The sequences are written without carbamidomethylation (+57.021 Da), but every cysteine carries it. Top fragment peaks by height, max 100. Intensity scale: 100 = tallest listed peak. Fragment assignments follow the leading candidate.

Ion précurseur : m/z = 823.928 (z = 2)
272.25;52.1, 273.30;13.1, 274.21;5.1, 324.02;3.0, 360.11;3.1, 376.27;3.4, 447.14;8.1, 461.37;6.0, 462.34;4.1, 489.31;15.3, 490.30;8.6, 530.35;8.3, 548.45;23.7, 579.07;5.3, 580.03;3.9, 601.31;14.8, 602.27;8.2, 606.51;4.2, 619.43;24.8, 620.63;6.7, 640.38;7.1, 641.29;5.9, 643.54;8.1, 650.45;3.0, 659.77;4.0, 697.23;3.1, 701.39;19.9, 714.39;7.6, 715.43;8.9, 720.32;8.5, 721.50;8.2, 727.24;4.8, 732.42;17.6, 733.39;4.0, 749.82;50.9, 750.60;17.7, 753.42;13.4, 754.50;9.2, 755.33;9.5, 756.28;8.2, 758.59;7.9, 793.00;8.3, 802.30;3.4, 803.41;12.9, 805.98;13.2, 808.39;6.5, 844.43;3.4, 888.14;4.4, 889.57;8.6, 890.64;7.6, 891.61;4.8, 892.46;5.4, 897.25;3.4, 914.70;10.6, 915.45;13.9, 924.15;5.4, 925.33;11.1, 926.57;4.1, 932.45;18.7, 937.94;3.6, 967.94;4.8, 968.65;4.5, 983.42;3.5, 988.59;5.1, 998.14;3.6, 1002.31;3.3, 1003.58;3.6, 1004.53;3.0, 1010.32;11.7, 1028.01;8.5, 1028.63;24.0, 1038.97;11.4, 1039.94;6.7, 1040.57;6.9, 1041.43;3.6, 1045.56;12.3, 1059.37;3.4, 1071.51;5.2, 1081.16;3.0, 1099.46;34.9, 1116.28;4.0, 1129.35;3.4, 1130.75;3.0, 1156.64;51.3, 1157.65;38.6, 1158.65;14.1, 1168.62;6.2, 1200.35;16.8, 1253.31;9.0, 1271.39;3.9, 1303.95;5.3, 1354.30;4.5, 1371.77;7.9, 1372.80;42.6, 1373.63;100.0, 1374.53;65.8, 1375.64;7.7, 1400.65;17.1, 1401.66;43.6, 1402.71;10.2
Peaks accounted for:
y_4: 376.27
y_5 +A: 447.14
y_6 +T: 548.45
y_7 +A: 619.43
y_8 +I: 732.42
y_9 +A: 803.41
y_10 +E: 932.45
y_11 +I: 1045.56
b_3 +TEE: 360.11
b_4 +E: 489.31
b_6 +LI: 715.43
b_7 +E: 844.43
b_8 +A: 915.45
b_9 +I: 1028.63
b_10 +A: 1099.46
b_13 +TAT: 1372.80
y_6-H2O: 530.35
y_7-H2O: 601.31
y_8-H2O: 714.39
b_6-H2O: 697.23
y_8+i: 733.39
ID: TEEELIEAIATATGAK (prob. 0.99)
Molecular formula: C70H119N17O28 | Monoisotopic mass: 1645.8410 Da | Matched intensity: 25% | Backbone bonds with an ion: 11 of 15 | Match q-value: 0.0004 | Residues the ladder does not order: T1-E3, G14-K16

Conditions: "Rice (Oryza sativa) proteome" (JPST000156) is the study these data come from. Sample species: Oryza sativa. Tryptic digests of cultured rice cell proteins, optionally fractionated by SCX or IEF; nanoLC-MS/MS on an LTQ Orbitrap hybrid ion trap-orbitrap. The sample: material: undifferentiated cultured cells; extract: tryptic digest. Protease for the digest: trypsin. Which instrument? LTQ Orbitrap. MS2 resolution: low (0.5 m/z tolerance).